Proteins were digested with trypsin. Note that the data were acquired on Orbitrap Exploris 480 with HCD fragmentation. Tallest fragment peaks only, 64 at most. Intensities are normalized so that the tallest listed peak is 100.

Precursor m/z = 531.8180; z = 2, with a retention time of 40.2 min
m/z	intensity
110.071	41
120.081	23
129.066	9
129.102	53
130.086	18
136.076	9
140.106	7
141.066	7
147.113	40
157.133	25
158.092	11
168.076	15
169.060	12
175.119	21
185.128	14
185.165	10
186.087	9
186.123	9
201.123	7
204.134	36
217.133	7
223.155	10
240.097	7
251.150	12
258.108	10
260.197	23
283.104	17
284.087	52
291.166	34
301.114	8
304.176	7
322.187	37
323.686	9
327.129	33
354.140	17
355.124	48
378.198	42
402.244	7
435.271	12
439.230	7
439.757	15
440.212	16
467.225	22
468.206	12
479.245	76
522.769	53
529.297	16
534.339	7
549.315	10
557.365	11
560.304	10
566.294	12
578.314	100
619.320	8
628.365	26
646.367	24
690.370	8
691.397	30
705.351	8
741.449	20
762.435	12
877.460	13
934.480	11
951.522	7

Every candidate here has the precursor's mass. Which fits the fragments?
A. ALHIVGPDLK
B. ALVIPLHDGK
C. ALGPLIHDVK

A, which is ALHIVGPDLK. Matched ions (b and y): 10 for A, 4 for B and 3 for C.

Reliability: near certain
Peak annotations:
129.102 y1-H2O
110.071 immonium H
147.113 y1
322.187 b3
628.365 y6
157.133 a2
260.197 y2
741.449 y7
130.086 y1-NH3
529.297 y5
439.757 y8++
185.128 b2
435.271 b4
304.176 b3-H2O
534.339 b5